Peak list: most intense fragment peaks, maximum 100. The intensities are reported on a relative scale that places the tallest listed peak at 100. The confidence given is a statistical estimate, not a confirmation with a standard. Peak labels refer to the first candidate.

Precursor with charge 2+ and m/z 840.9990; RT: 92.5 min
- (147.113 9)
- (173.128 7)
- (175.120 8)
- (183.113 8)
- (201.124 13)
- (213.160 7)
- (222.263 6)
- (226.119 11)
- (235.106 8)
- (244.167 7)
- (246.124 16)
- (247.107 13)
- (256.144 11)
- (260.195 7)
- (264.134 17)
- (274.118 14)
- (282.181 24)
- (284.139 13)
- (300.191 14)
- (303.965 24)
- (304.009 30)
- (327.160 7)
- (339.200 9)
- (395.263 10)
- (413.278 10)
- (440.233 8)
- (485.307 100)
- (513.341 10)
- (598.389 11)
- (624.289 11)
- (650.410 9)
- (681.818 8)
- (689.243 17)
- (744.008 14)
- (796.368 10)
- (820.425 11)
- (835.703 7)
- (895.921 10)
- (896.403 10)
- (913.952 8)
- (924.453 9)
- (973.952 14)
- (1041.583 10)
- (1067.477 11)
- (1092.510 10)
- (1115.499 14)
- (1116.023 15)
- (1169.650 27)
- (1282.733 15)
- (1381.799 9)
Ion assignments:
- y1, 147.113
- y2, 260.195
- y4, 485.307
- y5, 598.389
- y9, 1041.583
- y11, 1169.650
- y12, 1282.733
- y13, 1381.799
- b2, 201.124
- b3, 300.191
- b2-H2O, 183.113
- b3-H2O, 282.181
- a2, 173.128
- int IPQ, 339.200
Candidates, best first: {"VTVVLGASQDIIPQLK": 0.99}
Molecular formula: C76H133N19O23
Precursor mass error: +0.8 ppm
Backbone bonds with an ion: 9 of 15
Protein's organism: Bos taurus
Stretches of unproven order: V1-T2, G6-A7, S8-I11, P13-Q14

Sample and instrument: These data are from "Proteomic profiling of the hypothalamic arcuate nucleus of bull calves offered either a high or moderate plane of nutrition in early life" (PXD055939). Sample origin: Bos taurus. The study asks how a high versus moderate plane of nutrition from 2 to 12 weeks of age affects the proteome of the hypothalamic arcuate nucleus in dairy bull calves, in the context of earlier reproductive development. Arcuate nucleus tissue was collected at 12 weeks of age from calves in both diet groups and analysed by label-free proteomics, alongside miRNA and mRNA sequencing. Conditions of this sample: material: hypothalamic arcuate nucleus. Protein cleavage by trypsin. The instrument in this experiment was Q Exactive HF; ions were fragmented by HCD.